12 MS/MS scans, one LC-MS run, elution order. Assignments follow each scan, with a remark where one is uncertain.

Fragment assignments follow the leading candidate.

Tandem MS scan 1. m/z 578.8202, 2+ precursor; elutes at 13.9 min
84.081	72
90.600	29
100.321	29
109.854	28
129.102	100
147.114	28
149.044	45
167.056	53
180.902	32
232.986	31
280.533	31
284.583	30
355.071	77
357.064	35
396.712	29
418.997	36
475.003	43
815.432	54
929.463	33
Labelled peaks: 147.114: y1 +K | 815.432: y7 | 929.463: y8 +N | 129.102: y1-H2O | 84.081: imm K-NH3
Sequences that fit: {"KVNPENTQVK": 0.90}
Molecular formula: C49H85N15O17; Protein's organism: Bacillus atrophaeus; Measured neutral mass: 1155.626 Da; Residues whose order the peaks leave open: K1-V2, P4-V9

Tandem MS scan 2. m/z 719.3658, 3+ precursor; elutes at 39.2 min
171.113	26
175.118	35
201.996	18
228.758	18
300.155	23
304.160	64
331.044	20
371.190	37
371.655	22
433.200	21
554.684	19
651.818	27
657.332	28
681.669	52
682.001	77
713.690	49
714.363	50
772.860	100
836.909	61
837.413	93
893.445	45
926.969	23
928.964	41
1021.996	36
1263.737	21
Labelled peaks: 175.118: y1 +R | 304.160: y2 +E | 433.200: y3 +E | 651.818: y11++ | 772.860: y13++ +NQ | 836.909: y14++ +K | 893.445: y15++ +L | 928.964: y16++ +A | 1021.996: y18++ +GE | 681.669: y18+++ | 171.113: b2 +IG | 300.155: b3 +E | 371.190: b4 +A | 926.969: b17++ | 713.690: precursor-NH3+++ | 682.001: y18+++ isotope | 837.413: y14++ isotope
Sequences that fit: {"IGEALKNQHGYLAGRDEER": 0.99}
Molecular formula: C91H146N30O31; Protein's organism: Bacillus atrophaeus; Measured neutral mass: 2155.076 Da; Residues whose order the peaks leave open: N7-Q8, H9-D16

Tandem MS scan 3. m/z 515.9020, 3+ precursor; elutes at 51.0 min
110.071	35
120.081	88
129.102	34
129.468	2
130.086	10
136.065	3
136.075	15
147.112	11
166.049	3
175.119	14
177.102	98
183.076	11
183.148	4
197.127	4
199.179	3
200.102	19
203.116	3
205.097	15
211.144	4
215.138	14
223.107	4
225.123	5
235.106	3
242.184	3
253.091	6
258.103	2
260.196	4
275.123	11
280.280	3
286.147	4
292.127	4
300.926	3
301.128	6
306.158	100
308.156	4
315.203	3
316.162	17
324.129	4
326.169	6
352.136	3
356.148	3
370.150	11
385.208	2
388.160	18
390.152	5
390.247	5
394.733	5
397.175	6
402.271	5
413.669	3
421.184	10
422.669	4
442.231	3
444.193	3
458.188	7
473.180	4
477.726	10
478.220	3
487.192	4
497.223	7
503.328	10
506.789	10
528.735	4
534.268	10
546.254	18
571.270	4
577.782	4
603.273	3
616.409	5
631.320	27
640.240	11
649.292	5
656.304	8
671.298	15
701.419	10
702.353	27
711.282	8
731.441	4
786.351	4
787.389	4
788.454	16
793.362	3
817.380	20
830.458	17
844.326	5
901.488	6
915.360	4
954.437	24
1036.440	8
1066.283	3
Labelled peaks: 175.119: y1 +R | 306.158: y2 +M | 421.184: y3 +D | 534.268: y4 +L | 631.320: y5 +P | 316.162: y5++ | 702.353: y6 +A | 817.380: y7 +D | 954.437: y8 +H | 477.726: y8++ | 546.254: y9++ +H | 671.298: y11++ +SY | 205.097: b2 +GF | 292.127: b3 +S | 844.326: b7 | 422.669: b7++ | 915.360: b8 +A | 458.188: b8++ | 356.148: b6-H2O++ | 413.669: b7-H2O++ | 177.102: a2 | 183.148: int(PL-CO) | 211.144: int(PL) | 235.106: int(FS) | 253.091: int(HD) | 275.123: int(HH) | 301.128: int(YH) | 324.129: int(HDA) | 326.169: int(PLD) | 370.150: int(SYH-H2O) | 388.160: int(SYH) | 390.152: int(HHD) | 110.071: imm H | 120.081: imm F | 136.075: imm Y
Sequences that fit: {"GFSYHHDAPLDMR": 0.99}
Molecular formula: C68H96N20O20S; Protein's organism: Bacillus atrophaeus; Measured neutral mass: 1544.684 Da; Residues whose order the peaks leave open: G1-F2

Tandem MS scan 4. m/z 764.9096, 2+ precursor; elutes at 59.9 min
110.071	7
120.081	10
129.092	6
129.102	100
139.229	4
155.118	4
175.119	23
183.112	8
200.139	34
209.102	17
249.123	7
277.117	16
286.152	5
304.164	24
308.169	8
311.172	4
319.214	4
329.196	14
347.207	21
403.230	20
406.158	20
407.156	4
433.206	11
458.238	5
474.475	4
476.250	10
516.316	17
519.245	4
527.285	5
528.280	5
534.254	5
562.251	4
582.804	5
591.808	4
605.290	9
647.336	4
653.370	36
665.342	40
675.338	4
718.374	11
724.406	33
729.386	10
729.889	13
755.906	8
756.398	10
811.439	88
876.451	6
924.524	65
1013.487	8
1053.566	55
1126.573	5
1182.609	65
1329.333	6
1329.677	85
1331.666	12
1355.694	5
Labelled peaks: 175.119: y1 +R | 304.164: y2 +E | 403.230: y3 +V | 516.316: y4 +L | 653.370: y5 +H | 724.406: y6 +A | 811.439: y7 +S | 924.524: y8 +L | 1053.566: y9 +E | 527.285: y9++ | 1182.609: y10 +E | 591.808: y10++ | 1329.677: y11 +F | 665.342: y11++ | 729.386: y12++ +K | 200.139: b2 +AK | 347.207: b3 +F | 476.250: b4 +E | 605.290: b5 +E | 718.374: b6 +L | 876.451: b8 +SA | 1126.573: b10 +HL | 286.152: y2-H2O | 582.804: y10-H2O++ | 183.112: b2-NH3 | 329.196: b3-H2O | 458.238: b4-H2O | 319.214: a3 | 755.906: precursor-H2O++ | 756.398: precursor-NH3++ | 209.102: int(AH) | 249.123: int(FE-CO) | 277.117: int(FE) | 406.158: int(FEE) | 519.245: int(FEEL) | 534.254: int(KFEE) | 110.071: imm H | 120.081: imm F | 729.889: y12++ isotope
Sequences that fit: {"AKFEELSAHLVER": 0.99}
Molecular formula: C68H109N19O21; Protein's organism: Bacillus atrophaeus; Measured neutral mass: 1527.805 Da; Residues whose order the peaks leave open: none

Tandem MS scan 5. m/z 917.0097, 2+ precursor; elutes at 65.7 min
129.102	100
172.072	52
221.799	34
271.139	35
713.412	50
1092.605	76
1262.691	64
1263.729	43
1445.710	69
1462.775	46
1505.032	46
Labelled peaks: 1092.605: y9 | 1262.691: y11 +GI | 1462.775: y13 +AE | 1445.710: b13 | 129.102: y1-H2O
Sequences that fit: {"KIEAEGIADYNQIIKK": 0.90}
Molecular formula: C82H137N21O26; Protein's organism: Bacillus atrophaeus; Measured neutral mass: 1832.005 Da; Residues whose order the peaks leave open: K1-E3, A4-E5, G6-I7, A8-I13, I14-K16

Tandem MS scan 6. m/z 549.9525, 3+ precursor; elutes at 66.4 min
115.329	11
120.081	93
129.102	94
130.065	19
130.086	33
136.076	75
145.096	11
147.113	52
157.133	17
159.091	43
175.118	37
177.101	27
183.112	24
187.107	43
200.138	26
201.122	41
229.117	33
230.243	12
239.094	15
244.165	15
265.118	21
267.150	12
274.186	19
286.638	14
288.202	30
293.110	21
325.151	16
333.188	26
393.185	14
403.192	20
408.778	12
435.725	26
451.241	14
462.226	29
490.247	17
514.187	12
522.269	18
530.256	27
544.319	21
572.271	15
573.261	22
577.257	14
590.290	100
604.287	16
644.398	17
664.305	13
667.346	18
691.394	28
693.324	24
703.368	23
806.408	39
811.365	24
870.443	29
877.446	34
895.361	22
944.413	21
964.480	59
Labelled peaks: 147.113: y1 +K | 244.165: y2 +P | 544.319: y5 +SGR | 691.394: y6 +F | 806.408: y7 +D | 877.446: y8 +A | 964.480: y9 +S | 229.117: b2 +VE | 129.102: y1-H2O | 130.086: y1-NH3 | 201.122: a2 | 120.081: imm F
Sequences that fit: {"VEEVNISADFSGRPK": 0.90}
Molecular formula: C71H114N20O25; Protein's organism: Bacillus atrophaeus; Measured neutral mass: 1646.836 Da; Residues whose order the peaks leave open: V1-E2, E3-I6, S11-R13

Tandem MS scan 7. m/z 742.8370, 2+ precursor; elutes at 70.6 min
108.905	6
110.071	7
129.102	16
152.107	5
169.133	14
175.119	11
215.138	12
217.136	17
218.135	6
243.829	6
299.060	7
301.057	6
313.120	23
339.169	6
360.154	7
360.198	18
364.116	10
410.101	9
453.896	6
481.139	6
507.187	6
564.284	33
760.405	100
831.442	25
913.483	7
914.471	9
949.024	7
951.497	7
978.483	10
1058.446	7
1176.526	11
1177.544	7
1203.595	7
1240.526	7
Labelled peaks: 175.119: y1 +R | 360.198: y3 +GQ | 564.284: y5 +GF | 760.405: y7 +PV | 831.442: y8 +A | 978.483: y9 +M(+15.99) | 1240.526: y11 +DM(+15.99) | 360.154: b3 +IMD | 507.187: b4 +M(+15.99) | 217.136: a2 | 410.101: int(DM(+15.99)M(+15.99)) | 481.139: int(DM(+15.99)M(+15.99)A)
Sequences that fit: {"IMDM(+15.99)M(+15.99)APVGFGQR": 0.98}
Molecular formula: C62H101N17O19S3; Protein's organism: Bacillus atrophaeus; Measured neutral mass: 1483.659 Da; Residues whose order the peaks leave open: I1-M2, P7-V8, G9-F10, G11-Q12

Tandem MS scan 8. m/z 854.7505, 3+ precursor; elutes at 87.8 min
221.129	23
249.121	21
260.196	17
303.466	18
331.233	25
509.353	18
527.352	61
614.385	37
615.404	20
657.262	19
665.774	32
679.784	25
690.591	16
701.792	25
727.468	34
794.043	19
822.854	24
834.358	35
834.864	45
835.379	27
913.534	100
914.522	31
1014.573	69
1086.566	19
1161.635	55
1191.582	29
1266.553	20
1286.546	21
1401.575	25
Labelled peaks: 260.196: y2 +LK | 331.233: y3 +A | 527.352: y5 +PV | 614.385: y6 +S | 727.468: y7 +I | 913.534: y9 +GE | 1014.573: y10 +T | 1161.635: y11 +F | 665.774: b12++ | 1401.575: b13 +A | 657.262: b12-NH3++ | 221.129: int(FT-CO) | 249.121: int(FT)
Sequences that fit: {"VGAQNM(+15.99)HFEENGAFTGEISPVALK": 0.90}
Molecular formula: C112H172N30O37S; Protein's organism: Bacillus atrophaeus; Measured neutral mass: 2561.230 Da; Residues whose order the peaks leave open: V1-G12, G16-E17, P20-V21, L23-K24

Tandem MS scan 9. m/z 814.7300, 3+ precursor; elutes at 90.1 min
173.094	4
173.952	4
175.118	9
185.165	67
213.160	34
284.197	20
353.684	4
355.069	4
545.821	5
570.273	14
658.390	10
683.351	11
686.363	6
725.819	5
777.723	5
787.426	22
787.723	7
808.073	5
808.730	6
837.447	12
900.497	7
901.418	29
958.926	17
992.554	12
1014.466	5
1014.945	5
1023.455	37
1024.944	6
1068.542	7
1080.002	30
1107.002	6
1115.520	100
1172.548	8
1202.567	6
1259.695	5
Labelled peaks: 901.418: y16++ | 958.926: y17++ +D | 1023.455: y18++ +E | 1080.002: y19++ +I | 1115.520: y20++ +A | 213.160: b2 +VI | 284.197: b3 +A | 1014.466: y18-H2O++ | 1014.945: y18-NH3++ | 1107.002: y20-NH3++ | 185.165: a2 | 808.730: precursor-H2O+++
Sequences that fit: {"VIAIEDGVIVRDESRGEYGSYD": 0.60}
Measured neutral mass: 2441.168 Da

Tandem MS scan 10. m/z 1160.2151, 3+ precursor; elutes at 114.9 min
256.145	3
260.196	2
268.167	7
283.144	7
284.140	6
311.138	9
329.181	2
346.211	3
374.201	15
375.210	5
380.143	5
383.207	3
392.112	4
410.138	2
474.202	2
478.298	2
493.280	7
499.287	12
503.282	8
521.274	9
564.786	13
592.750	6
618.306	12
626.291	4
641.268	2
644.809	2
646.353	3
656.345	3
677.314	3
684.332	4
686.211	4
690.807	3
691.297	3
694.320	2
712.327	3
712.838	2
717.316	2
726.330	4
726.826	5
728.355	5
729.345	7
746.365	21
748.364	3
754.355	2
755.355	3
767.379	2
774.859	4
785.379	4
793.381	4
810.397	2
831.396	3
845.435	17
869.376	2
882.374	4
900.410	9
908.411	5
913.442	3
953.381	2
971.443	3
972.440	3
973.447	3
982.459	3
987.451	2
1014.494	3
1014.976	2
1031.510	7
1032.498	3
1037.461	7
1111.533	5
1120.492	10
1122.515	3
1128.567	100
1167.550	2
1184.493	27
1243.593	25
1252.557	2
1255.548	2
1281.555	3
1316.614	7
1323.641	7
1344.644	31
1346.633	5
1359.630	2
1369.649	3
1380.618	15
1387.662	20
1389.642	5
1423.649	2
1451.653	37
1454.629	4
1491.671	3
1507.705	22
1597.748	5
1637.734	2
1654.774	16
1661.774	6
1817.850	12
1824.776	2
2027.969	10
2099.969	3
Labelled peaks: 260.196: y2 +LK | 503.282: y4 +EN | 618.306: y5 +D | 746.365: y6 +Q | 845.435: y7 +V | 1031.510: y8 +W | 1128.567: y9 +P | 564.786: y9++ | 1243.593: y10 +D | 1344.644: y11 +T | 1507.705: y12 +Y | 754.355: y12++ | 1654.774: y13 +F | 1817.850: y14 +Y | 2027.969: y16 +PI | 1014.494: y16++ | 329.181: b3 +KAE | 499.287: b5 +GI | 646.353: b6 +F | 793.381: b7 +M(+15.99) | 908.411: b8 +D | 1037.461: b9 +E | 1184.493: b10 +M(+15.99) | 592.750: b10++ | 1281.555: b11 +P | 1380.618: b12 +V | 690.807: b12++ | 1451.653: b13 +A | 726.330: b13++ | 774.859: b14++ +P | 1661.774: b15 +I | 831.396: b15++ | 728.355: y6-H2O | 729.345: y6-NH3 | 1111.533: y9-NH3 | 1637.734: y13-NH3 | 900.410: y14-H2O++ | 1120.492: b10-CH4SO | 1316.614: b12-CH4SO | 1387.662: b13-CH4SO | 717.316: b13-H2O++ | 1423.649: a13 | 256.145: int(PW-CO) | 268.167: int(PVA) | 283.144: int(YF-CO) | 284.140: int(PW) | 311.138: int(YF) | 380.143: int(YTD) | 383.207: int(PWV) | 392.112: int(M(+15.99)DE) | 410.138: int(FM(+15.99)D) | 474.202: int(YFY) | 478.298: int(PVAPI) | 521.274: int(PIYF) | 626.291: int(PWVQD) | 726.826: b13++ isotope
Sequences that fit: {"KAEGIFM(+15.99)DEM(+15.99)PVAPIYFYTDPWVQDENLK": 0.99}
Molecular formula: C160H232N34O49S2; Protein's organism: Bacillus atrophaeus; Measured neutral mass: 3477.623 Da; Residues whose order the peaks leave open: K1-E3, G4-I5, E26-N27, L28-K29

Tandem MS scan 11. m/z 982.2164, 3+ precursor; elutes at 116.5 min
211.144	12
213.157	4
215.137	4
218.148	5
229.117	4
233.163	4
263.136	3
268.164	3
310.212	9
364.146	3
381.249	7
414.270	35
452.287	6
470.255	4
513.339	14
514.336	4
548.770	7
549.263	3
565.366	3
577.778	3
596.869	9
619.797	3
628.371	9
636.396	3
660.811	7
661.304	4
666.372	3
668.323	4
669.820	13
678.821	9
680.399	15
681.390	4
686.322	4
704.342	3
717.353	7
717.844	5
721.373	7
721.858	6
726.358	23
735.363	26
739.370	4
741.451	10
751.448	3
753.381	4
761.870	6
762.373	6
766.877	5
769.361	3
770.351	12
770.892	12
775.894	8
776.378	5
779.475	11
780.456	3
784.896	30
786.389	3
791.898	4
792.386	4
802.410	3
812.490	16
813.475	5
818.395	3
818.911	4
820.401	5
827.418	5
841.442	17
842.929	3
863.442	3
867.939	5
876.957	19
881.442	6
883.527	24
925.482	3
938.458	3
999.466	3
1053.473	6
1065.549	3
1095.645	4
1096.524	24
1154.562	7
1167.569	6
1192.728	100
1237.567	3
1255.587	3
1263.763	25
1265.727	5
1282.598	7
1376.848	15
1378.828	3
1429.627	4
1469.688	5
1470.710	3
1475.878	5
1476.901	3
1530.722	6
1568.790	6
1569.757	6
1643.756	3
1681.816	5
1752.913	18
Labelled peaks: 218.148: y2 +AK | 414.270: y4 +PV | 513.339: y5 +V | 628.371: y6 +D | 741.451: y7 +L | 812.490: y8 +A | 883.527: y9 +A | 1192.728: y12 +PLV | 596.869: y12++ | 1263.763: y13 +A | 1376.848: y14 +L | 881.442: b9 | 938.458: b10 +G | 577.778: b12++ +DT | 1255.587: b13 +T | 678.821: b14++ +T | 735.363: b15++ +L | 1568.790: b16 +V | 784.896: b16++ | 841.442: b17++ +L | 1752.913: b18 +A | 876.957: b18++ | 925.482: b19++ +P | 863.442: b9-H2O | 1237.567: b13-H2O | 669.820: b14-H2O++ | 726.358: b15-H2O++ | 775.894: b16-H2O++ | 776.378: b16-NH3++ | 211.144: int(PL) | 215.137: int(TL) | 229.117: int(LD) | 268.164: int(PVA) | 310.212: int(PLV) | 381.249: int(VLAP) | 452.287: int(PLVAA) | 565.366: int(PLVAAL)
Sequences that fit: {"VDKHSTGGVGDTTTLVLAPLVAALDVPVAK": 0.99}
Molecular formula: C131H222N34O42; Protein's organism: Bacillus atrophaeus; Measured neutral mass: 2943.627 Da; Residues whose order the peaks leave open: V1-V9, D11-T12, L20-V21, P27-V28, A29-K30

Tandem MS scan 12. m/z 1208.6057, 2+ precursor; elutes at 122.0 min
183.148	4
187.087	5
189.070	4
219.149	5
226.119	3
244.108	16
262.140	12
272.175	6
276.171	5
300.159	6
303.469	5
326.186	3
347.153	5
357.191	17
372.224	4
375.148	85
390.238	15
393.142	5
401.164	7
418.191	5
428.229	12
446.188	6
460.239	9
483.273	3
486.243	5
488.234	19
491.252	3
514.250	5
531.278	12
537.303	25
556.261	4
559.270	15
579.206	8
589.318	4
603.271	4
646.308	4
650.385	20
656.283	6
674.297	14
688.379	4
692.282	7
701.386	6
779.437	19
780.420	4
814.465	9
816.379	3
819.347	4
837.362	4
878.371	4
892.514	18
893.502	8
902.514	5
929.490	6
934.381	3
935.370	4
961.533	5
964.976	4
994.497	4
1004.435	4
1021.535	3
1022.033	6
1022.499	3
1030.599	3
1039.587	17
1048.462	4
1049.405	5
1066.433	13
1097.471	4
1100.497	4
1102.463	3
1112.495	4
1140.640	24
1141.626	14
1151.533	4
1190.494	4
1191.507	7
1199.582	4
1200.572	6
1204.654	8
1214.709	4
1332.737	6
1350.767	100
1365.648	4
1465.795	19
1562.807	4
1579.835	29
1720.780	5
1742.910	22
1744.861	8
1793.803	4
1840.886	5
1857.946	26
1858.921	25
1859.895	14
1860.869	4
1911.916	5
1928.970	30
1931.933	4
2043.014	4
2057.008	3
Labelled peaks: 262.140: y2 +DK | 390.238: y3 +K | 537.303: y4 +F | 650.385: y5 +L | 779.437: y6 +E | 892.514: y7 +L | 1039.587: y8 +F | 1140.640: y9 +T | 1350.767: y11 +PI | 1465.795: y12 +D | 1579.835: y13 +N | 1742.910: y14 +Y | 1857.946: y15 +D | 1928.970: y16 +A | 964.976: y16++ | 1021.535: y17++ +L | 189.070: b2 +MG | 375.148: b3 +W | 488.234: b4 +L | 559.270: b5 +A | 674.297: b6 +D | 837.362: b7 +Y | 1066.433: b9 +ND | 372.224: y3-H2O | 1562.807: y13-NH3 | 1840.886: y15-NH3 | 1911.916: y16-NH3 | 656.283: b6-H2O | 819.347: b7-H2O | 934.381: b8-NH3 | 1049.405: b9-NH3 | 347.153: a3 | 460.239: a4 | 531.278: a5 | 1199.582: precursor-H2O++ | 244.108: int(GW) | 276.171: int(FK) | 357.191: int(GWL) | 393.142: int(DYN) | 428.229: int(GWLA) | 491.252: int(TFLE) | 701.386: int(PITFLE) | 1022.033: y17++ isotope
Sequences that fit: {"MGWLADYNDPITFLELFKDK": 0.90}
Molecular formula: C114H166N24O32S; Protein's organism: Bacillus atrophaeus; Measured neutral mass: 2415.197 Da; Residues whose order the peaks leave open: M1-G2, P10-I11, D19-K20

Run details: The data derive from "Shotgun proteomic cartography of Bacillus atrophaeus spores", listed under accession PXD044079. Sample organism: Bacillus atrophaeus ATCC 9372. Shotgun proteomics was used to catalogue the proteome of Bacillus atrophaeus spores, a biological indicator used to test decontamination procedures. Four spore protein samples were analysed. Sample conditions: strain: ATCC 9372; material: spores; extract: SDS-PAGE single band, trypsin digest. The proteins underwent trypsin digestion. Instrument | Q Exactive HF.